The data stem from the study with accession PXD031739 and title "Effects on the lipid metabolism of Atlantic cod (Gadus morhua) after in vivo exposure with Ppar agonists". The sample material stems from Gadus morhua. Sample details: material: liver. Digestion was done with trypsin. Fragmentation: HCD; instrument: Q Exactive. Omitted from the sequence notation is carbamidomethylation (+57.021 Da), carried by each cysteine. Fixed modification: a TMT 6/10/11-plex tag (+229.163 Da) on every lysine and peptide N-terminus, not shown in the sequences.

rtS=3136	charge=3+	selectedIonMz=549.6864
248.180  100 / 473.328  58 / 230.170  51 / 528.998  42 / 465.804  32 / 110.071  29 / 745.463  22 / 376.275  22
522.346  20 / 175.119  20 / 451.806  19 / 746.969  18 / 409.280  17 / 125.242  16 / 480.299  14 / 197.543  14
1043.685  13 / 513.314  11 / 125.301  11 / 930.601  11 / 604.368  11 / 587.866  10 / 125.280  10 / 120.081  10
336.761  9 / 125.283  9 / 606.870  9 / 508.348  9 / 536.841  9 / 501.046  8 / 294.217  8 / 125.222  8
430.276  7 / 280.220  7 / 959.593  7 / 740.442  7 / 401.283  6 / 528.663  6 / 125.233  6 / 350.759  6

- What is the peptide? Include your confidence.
  * KITELMPK, 99%

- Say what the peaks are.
  230.17 = intact tag, 294.22 = b1 2+, 350.76 = b2 2+, 376.28 = y1, 401.28 = b3 2+, 465.80 = b4 2+, 473.33 = y2, 522.35 = b5 2+, 587.87 = b6 2+, 604.37 = y3, 930.60 = b4, 1043.69 = b5

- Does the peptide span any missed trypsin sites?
  The count is 1, after K1.

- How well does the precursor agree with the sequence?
  By calculation the m/z is 549.6876, which means an error of -2.2 ppm.

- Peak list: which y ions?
  y1, y2 and y3.